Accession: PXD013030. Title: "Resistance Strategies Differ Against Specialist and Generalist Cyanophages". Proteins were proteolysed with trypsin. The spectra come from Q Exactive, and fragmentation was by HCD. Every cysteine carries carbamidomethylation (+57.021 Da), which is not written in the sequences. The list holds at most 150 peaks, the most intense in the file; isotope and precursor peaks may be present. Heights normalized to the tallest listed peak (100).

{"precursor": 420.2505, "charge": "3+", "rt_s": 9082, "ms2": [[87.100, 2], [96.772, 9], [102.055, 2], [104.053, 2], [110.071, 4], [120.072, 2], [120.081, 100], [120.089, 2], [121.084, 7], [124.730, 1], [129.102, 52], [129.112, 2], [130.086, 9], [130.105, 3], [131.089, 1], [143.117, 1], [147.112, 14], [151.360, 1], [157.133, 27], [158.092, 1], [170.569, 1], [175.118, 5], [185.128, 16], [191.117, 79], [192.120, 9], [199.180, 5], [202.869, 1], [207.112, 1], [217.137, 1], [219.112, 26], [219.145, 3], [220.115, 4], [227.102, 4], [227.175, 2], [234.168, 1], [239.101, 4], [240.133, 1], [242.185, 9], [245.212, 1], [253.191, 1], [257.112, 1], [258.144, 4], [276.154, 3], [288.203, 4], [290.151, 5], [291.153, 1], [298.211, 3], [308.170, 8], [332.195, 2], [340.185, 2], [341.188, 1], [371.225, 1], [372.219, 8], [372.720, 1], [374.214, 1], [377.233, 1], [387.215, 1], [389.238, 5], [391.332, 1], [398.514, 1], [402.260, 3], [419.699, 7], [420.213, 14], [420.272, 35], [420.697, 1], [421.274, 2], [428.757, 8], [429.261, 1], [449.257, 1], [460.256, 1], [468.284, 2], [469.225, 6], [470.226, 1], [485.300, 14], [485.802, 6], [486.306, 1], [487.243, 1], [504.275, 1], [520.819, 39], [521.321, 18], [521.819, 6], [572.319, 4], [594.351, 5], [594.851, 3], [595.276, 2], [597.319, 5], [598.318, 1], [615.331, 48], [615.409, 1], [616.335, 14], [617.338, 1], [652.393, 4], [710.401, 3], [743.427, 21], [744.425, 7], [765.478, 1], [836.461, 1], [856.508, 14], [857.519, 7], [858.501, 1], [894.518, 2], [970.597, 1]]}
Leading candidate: AFALLKPELEK (prob. 99%)
Mods: none | Molecular formula: C60H99N13O16 | Calculated mass: 1257.7333 Da | Cleavages seen: 9 of 10 | Neutral mass: 1257.730 Da | Residues the ladder does not order: P7-E8
Explained peaks:
m/z 120.081: F immonium
m/z 191.117: a2
m/z 129.102: y1-18
m/z 615.331: y5
m/z 520.819: y9(2+)
m/z 157.133: int. AL-28
m/z 219.112: b2
m/z 743.427: y6
m/z 521.321: y9(2+) iso1
m/z 185.128: int. AL
m/z 485.300: y8(2+)
m/z 856.508: y7
m/z 147.112: y1
m/z 616.335: y5 iso1
m/z 242.185: int. LK
m/z 130.086: y1-17
m/z 192.120: a2 iso1
m/z 308.170: y5(2+)
m/z 372.219: y6(2+)
m/z 428.757: y7(2+)
m/z 857.519: y7 iso1
m/z 744.425: y6 iso1
m/z 121.084: F immonium iso1
m/z 485.802: y8(2+) iso1
m/z 521.819: y9(2+) iso2
m/z 469.225: int. PELE
m/z 389.238: y3
m/z 597.319: y5-18
m/z 594.351: y10(2+)
m/z 199.180: int. LL-28
m/z 290.151: b3
m/z 227.102: int. PE
m/z 258.144: y2-18
m/z 220.115: b2 iso1
m/z 276.154: y2
m/z 594.851: y10(2+) iso1
m/z 298.211: int. ALL
m/z 130.105: y1-18 iso1
m/z 332.195: int. FAL
m/z 102.055: E immonium
m/z 340.185: int. PEL
m/z 227.175: int. LL
m/z 617.338: y5 iso2
m/z 372.720: y6(2+) iso1
m/z 429.261: y7(2+) iso1
m/z 131.089: y1-17 iso1
m/z 470.226: int. PELE iso1
m/z 598.318: y5-18 iso1
m/z 486.306: y8(2+) iso2
m/z 341.188: int. PEL iso1
m/z 371.225: y3-18
m/z 291.153: b3 iso1